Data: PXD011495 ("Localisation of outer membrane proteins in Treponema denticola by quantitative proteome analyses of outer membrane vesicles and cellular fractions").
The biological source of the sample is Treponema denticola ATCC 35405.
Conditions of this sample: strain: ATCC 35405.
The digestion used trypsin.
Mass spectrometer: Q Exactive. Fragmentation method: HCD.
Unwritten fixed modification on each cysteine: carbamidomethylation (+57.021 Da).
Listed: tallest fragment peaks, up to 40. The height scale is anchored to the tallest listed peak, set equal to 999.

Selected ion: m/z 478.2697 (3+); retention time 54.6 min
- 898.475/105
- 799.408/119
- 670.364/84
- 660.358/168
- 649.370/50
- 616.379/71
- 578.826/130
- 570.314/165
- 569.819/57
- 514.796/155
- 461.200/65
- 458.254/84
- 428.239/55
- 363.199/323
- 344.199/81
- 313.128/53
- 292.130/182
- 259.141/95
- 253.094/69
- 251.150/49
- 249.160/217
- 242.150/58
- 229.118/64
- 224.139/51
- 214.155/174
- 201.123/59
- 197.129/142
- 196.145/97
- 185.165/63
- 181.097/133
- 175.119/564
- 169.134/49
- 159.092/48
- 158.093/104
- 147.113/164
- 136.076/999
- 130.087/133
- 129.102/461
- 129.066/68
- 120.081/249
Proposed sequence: IYQIVEEINRR
Estimated probability: 99%
Modified residues: none | Chemical formula: C63H105N19O19 | Theoretical neutral mass: 1431.7834 Da | Explained intensity: 60% | Measured neutral mass: 1431.787 Da | Order not shown by the fragments: V5-E6, E7-R10
Peak identities:
136.076 imm Y
175.119 y1
249.160 a2
292.130 internal YQ
214.155 internal QI-CO
660.358 y10++
570.314 y9-NH3++
514.796 y8++
578.826 y9++
799.408 y6-NH3
898.475 y7-NH3
158.093 y1-NH3
670.364 y5-NH3
458.254 y7++
344.199 y5++
229.118 internal VE
201.123 internal VE-CO
242.150 internal QI
569.819 y9-H2O++
428.239 y3-NH3